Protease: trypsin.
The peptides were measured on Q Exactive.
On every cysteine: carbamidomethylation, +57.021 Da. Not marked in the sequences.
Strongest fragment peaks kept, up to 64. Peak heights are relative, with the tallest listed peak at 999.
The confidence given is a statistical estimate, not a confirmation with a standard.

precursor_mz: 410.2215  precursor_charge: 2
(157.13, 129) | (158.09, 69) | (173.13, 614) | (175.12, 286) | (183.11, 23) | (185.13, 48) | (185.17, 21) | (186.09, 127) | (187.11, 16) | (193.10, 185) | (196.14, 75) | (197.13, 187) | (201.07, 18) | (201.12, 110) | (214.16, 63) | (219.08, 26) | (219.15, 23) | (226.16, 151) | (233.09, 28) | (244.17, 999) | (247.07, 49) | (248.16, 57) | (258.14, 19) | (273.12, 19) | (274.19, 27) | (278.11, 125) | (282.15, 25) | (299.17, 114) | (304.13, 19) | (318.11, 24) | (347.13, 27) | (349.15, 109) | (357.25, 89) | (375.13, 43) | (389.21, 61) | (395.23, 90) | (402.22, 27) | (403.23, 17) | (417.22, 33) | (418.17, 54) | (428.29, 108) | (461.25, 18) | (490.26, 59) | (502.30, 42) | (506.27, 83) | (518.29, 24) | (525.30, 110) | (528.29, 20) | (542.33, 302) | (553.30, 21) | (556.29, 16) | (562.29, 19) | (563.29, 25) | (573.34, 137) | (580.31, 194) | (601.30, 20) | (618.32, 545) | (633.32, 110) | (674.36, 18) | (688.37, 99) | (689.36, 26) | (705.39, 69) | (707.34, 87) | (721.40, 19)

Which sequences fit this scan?
GGYNALPK
Confidence: 99%
Not ruled out: none close

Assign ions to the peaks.
244.17: y2
542.33: y5
226.16: y2-H2O
278.11: b3
299.17: int(NAL)
525.30: y5-NH3
349.15: int(YNA)
428.29: y4
688.37: y6-NH3
357.25: y3
705.39: y6
375.13: b4-NH3

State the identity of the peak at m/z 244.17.
At m/z 244.17: y2, corresponding to the last 2 residues (PK), charge 1+.

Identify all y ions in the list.
y2, y3, y4, y5 and y6.

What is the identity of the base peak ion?
The peak at m/z 244.17 is the ion y2, which here means the last 2 residues (PK), charge 1+.